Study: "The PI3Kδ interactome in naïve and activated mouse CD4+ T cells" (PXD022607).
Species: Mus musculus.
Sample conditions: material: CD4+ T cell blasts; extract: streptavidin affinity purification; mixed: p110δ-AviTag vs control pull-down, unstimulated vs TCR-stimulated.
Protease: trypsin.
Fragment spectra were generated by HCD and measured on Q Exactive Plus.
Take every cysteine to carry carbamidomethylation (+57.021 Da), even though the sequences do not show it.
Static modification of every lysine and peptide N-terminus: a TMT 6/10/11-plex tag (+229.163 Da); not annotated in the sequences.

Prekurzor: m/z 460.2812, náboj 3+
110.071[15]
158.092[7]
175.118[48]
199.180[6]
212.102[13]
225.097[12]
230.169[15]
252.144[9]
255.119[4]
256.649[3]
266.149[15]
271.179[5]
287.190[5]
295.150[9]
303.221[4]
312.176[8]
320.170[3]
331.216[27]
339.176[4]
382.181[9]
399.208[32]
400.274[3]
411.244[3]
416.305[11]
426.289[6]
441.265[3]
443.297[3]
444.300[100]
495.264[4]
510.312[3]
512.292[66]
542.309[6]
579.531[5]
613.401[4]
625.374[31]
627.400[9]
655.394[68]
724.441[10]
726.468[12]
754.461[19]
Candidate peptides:
1. TIPNVIISHR (confidence 99%)
PTMs: only the fixed ones
Chemical formula: C59[13C]4H108N17[15N]O16
Mass error: -5.6 ppm
Explained intensity: 87%
Backbone bonds with an ion: 8 of 9
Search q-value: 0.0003
Identified fragments: 175.118: y1; 312.176: y2; 399.208: y3; 512.292: y4; 256.649: y4++; 625.374: y5; 724.441: y6; 331.216: b1; 444.300: b2; 655.394: b4; 754.461: b5; 158.092: y1-NH3; 295.150: y2-NH3; 382.181: y3-NH3; 495.264: y4-NH3; 426.289: b2-H2O; 303.221: a1; 416.305: a2; 627.400: a4; 726.468: a5; 212.102: internal PN; 225.097: internal SH; 110.071: imm(H); 230.169: intact tag